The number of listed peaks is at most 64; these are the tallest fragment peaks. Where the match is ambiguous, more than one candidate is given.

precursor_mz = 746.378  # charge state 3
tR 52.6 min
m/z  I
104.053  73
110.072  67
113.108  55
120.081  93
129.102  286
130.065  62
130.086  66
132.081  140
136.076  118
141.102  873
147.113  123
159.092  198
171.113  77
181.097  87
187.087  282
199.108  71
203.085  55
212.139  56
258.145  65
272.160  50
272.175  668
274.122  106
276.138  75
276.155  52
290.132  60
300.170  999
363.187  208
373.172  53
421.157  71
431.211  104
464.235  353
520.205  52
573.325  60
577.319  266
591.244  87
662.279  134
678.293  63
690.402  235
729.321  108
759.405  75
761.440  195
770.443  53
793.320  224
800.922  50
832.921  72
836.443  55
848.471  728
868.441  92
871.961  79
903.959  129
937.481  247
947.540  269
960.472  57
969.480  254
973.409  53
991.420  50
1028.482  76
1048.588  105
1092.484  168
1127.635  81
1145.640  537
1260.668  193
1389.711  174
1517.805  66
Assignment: LWMAAM[Oxidation]KEDPTVSALLTSEK [99%]
Modifications: oxidation on M6; Formula: C98H161N23O32S2; Theoretical neutral mass: 2236.1119 Da; Cleavages seen: 18 of 19; Measured neutral mass: 2236.112 Da; Stretches of unproven order: L1-W2
Annotated peaks:
b2 300.170
y8 848.471
a2 272.175
y11 1145.640
y4 464.235
y1-H2O 129.102
y9 947.540
y5 577.319
y18++ 969.480
y18-CH4SO++ 937.481
y6 690.402
y3 363.187
imm. W 159.092
y7 761.440
y12 1260.668
y13 1389.711
b9 1092.484
y17++ 903.959
y1 147.113
int. MAA 274.122
y10 1048.588
b3 431.211
y16++ 868.441
int. PT-H2O 181.097
y11-H2O 1127.635
y17-CH4SO++ 871.961
int. PT-CO 171.113
b9-CH4SO 1028.482
int. M[Oxidation]K 276.138
y14++ 759.405
imm. M 104.053
y15++ 832.921
int. PT 199.108
int. MAAM[Oxidation] 421.157
y14 1517.805
y1-NH3 130.086
y2-H2O 258.145
y11++ 573.325
y18-H2O++ 960.472
int. MA 203.085
y16-CH4SO++ 836.443
int. KED 373.172
int. M[Oxidation]KED 520.205
y2 276.155
y15-CH4SO++ 800.922
int. SAL 272.160

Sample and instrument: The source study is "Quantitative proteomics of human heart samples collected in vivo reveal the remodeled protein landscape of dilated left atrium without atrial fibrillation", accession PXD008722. The sample was prepared from Homo sapiens. Conditions of this sample: material: right atrium biopsy; clinical group: mitral valve regurgitation; fraction: 4. Digestion was done with trypsin. Spectra from Q Exactive, fragmentation method HCD.